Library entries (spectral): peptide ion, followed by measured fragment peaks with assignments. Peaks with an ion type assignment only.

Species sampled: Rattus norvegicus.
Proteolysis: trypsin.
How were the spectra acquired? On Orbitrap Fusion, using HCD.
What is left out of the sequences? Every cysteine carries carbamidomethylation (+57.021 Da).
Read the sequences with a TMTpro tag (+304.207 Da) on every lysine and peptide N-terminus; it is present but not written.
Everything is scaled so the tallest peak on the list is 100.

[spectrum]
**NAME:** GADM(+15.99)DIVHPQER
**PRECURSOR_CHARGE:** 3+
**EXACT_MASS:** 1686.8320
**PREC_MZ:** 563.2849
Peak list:
158.092;6% = y1-NH3+
175.119;34% = y1+
198.124;4% = PQ-CO internal
226.119;18% = PQ internal
235.119;6% = HP internal
237.134;7% = VH internal
263.069;5% = DM(+15.99) internal
265.140;4% = y4++
304.161;5% = y2+
305.214;12% = intact tag
324.664;3% = y5-H2O++
333.669;5% = y5++
355.161;8% = PQE internal
362.236;10% = b1+
405.278;4% = a2+
432.220;7% = y3+
433.273;18% = b2+
511.262;3% = y4-H2O+
512.246;13% = y4-NH3+
529.273;100% = y4+
548.300;36% = b3+
648.320;4% = y5-H2O+
666.332;30% = y5+
746.364;49% = b5-CH4SO+
765.400;23% = y6+
810.362;27% = b5+
859.448;10% = b6-CH4SO+
878.484;4% = y7+
879.486;4% = y7+ isotope
958.515;3% = b7-CH4SO+
993.510;4% = y8+
Conf.: 0.99

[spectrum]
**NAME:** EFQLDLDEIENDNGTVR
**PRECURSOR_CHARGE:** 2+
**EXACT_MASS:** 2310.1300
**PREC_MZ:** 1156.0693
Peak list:
158.092;6% = y1-NH3+
175.119;25% = y1+
245.076;4% = DE internal
257.161;4% = y2-NH3+
274.187;8% = y2+
276.134;4% = FQ internal
305.214;19% = intact tag
358.160;4% = LDE internal
406.262;19% = a1+
432.256;4% = y4+
434.257;62% = b1+
528.288;5% = y5-H2O+
529.272;23% = y5-NH3+
546.299;100% = y5+
553.331;12% = a2+
581.325;30% = b2+
644.299;4% = y6-NH3+
661.325;6% = y6+
681.391;12% = a3+
709.384;36% = b3+
758.341;8% = y7-NH3+
775.369;26% = y7+
794.472;5% = a4+
822.466;6% = b4+
904.408;7% = y8+
937.494;29% = b5+
1017.493;14% = y9+
1050.576;3% = b6+
1128.525;10% = y10-H2O+
1146.536;41% = y10+
1165.604;12% = b7+
1261.559;6% = y11+
1294.639;6% = b8+
1357.621;4% = y12-NH3+
1374.646;28% = y12+
1489.670;9% = y13+
1602.753;6% = y14+
1713.787;4% = y15-NH3+
1877.884;5% = y16+
Conf.: 0.99